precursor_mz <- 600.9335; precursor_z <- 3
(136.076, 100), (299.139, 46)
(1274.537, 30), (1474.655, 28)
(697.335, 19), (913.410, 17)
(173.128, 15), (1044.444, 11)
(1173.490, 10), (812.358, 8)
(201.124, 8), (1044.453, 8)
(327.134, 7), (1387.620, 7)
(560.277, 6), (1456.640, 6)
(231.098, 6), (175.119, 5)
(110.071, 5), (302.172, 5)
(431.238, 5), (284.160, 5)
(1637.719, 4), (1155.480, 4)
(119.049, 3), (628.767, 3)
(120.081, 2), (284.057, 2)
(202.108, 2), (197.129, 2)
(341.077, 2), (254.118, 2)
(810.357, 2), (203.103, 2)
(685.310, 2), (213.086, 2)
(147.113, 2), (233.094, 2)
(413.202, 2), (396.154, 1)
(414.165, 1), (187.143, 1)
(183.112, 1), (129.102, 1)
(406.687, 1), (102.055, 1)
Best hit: YYSLTEMTDHEQQR
Probability correct: 0.99
PTMs: none; Theoretical neutral mass: 1799.7785 Da; Precursor error: +0.1 ppm; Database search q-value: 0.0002; Protein match: Creatine kinase S-type, mitochondrial (ckmt2a, A0A2R9YJH5); Protein's organism: Danio rerio; Measured neutral mass: 1799.779 Da; Order not shown by the fragments: none
Fragment matches: 175.119: y1; 431.238: y3; 560.277: y4; 697.335: y5; 812.358: y6; 406.687: y6^2; 913.410: y7; 1044.453: y8; 1173.490: y9; 1274.537: y10; 1387.620: y11; 1474.655: y12; 1637.719: y13; 327.134: b2; 414.165: b3; 1155.480: y9-18; 628.767: y10-18^2; 685.310: y11-18^2; 1456.640: y12-18; 810.357: y13-18^2; 396.154: b3-18; 299.139: a2; 173.128: SL-28 internal; 183.112: SL-18 internal; 201.124: SL internal; 203.103: TE-28 internal; 213.086: TE-18 internal; 231.098: TE internal; 233.094: MT internal; 284.160: SLT-18 internal; 302.172: SLT internal; 102.055: immonium E; 110.071: immonium H; 136.076: immonium Y

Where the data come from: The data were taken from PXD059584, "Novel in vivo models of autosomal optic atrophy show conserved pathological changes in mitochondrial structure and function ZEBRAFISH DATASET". Taxonomy: Danio rerio. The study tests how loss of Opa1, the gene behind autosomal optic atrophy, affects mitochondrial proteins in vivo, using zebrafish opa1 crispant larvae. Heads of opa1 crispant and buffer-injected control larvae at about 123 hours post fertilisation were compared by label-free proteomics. Sample conditions: material: larval heads. Digestion protease: trypsin. Acquisition was done on Q Exactive. Charge deconvolution was applied to those fragments whose charge was readable.